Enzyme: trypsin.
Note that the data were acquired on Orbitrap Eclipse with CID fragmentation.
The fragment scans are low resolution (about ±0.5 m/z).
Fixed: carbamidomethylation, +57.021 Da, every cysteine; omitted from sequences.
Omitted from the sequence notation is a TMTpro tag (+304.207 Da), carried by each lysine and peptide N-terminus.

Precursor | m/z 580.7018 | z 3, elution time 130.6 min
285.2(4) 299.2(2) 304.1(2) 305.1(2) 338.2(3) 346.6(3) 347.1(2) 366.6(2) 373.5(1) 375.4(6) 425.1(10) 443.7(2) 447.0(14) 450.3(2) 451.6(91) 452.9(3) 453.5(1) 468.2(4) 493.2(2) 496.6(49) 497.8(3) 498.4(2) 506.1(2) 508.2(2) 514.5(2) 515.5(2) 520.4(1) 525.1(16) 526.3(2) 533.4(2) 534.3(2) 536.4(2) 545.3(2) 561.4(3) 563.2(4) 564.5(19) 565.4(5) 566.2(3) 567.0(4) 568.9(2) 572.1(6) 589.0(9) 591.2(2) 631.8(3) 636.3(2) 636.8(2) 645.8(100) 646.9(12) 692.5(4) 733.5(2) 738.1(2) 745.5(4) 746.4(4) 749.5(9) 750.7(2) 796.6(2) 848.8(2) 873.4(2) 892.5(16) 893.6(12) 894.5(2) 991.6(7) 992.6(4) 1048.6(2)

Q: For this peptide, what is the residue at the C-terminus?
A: That is lysine (K).

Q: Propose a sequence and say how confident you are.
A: IVDLFVGQLK (very strong)

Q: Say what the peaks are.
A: y4++ (375.4) | y5++ (425.1) | b5++ (447.0) | y1+ (451.6) | b6++ (496.6) | b7++ (525.1) | y2+ (564.5) | y2+ isotope (565.4) | b8++ (589.0) | b9++ (645.8) | y3+ (692.5) | b4+ (745.5) | y4+ (749.5) | y4+ isotope (750.7) | b5+ (892.5) | b5+ isotope (893.6) | b6+ (991.6) | b6+ isotope (992.6)

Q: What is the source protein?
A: Ubiquitin carboxyl-terminal hydrolase 21 (Usp21, Q9QZL6), residues 371 to 380.

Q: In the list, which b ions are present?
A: b4, b5, b6, b7, b8 and b9.

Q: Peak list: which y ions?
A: y1, y2, y3, y4 and y5.